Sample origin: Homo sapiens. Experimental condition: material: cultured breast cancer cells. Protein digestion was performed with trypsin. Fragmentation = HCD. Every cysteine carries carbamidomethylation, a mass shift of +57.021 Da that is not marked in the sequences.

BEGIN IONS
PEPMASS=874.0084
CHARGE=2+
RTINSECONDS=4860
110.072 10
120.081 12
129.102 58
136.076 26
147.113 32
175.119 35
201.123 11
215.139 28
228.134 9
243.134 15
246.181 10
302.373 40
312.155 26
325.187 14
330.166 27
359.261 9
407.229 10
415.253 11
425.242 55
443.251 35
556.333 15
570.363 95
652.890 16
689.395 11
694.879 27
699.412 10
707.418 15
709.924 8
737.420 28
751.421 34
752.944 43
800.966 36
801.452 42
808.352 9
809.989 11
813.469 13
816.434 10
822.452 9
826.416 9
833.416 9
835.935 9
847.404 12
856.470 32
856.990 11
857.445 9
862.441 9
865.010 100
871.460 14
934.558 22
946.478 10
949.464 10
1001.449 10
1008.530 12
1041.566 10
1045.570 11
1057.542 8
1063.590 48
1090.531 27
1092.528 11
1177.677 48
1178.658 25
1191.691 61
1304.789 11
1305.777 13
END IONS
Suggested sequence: EISLLKELNHPNIVK
Conf.: near certain, 99%
PTMs: none; Formula: C79H135N21O23; Theoretical neutral mass: 1746.0040 Da; Precursor error: -1.0 ppm; Matched intensity: 65%; Bond coverage: 11 of 14; Protein: Cyclin-dependent kinase 2 (CDK2, P24941); Location: 51-65; Species: Homo sapiens
Assigned peaks: y(1) = 147.113, y(2) = 246.181, y(3) = 359.261, y(5) = 570.363, y(6) = 707.418, y(8) = 934.558, y(9) = 1063.590, y(10) = 1191.691, y(11) = 1304.789, y(11)++ = 652.890, y(13)++ = 752.944, b(2) = 243.134, b(3) = 330.166, b(4) = 443.251, b(5) = 556.333, b(7) = 813.469, b(10) = 1177.677, b(12)++ = 694.879, b(13)++ = 751.421, b(14)++ = 800.966, y(1)-H2O = 129.102, y(9)-H2O = 1045.570, b(3)-H2O = 312.155, b(4)-H2O = 425.242, a(2) = 215.139, a(4) = 415.253, parent-H2O++ = 865.010, internal IS = 201.123, internal LN = 228.134, internal PNI = 325.187, imm. H = 110.072